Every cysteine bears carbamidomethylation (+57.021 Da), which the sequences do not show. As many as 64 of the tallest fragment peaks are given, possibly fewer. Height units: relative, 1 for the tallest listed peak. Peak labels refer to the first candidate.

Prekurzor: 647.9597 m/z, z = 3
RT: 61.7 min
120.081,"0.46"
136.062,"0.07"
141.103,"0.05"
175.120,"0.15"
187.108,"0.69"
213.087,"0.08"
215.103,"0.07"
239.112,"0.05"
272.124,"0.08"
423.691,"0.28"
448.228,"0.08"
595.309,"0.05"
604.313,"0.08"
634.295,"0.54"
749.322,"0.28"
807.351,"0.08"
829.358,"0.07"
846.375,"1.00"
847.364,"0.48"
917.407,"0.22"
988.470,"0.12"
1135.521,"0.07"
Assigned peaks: {"175.120": "y1 +R", "448.228": "y3 +SW", "634.295": "y5 +GE", "749.322": "y6 +D", "846.375": "y7 +P", "423.691": "y7++", "917.407": "y8 +A", "1135.521": "y10 +FA", "215.103": "b2 +DV", "272.124": "b3 +G", "807.351": "b8", "187.108": "a2", "213.087": "int PD", "120.081": "Imm-F"}
Best hit: DVGFSETAFAAPDGESWR
Confidence in the match: high
Molecular formula: C86H120N22O30; Calculated mass: 1940.8541 Da; Share of listed intensity explained: 81%; Bond coverage: 9 of 17; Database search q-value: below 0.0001; Protein match: Phenazine biosynthesis protein, PhzF family (BruAb1_0110, Q57FQ8); Location: 39-56; Organism: Brucella abortus; Observed mass: 1940.857 Da

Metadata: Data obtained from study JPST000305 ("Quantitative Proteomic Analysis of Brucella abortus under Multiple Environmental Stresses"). The material is from Brucella abortus. Recorded for this sample: strain: 104-M; material: cells. Enzyme used for proteolysis: trypsin. Spectrometer: Q Exactive.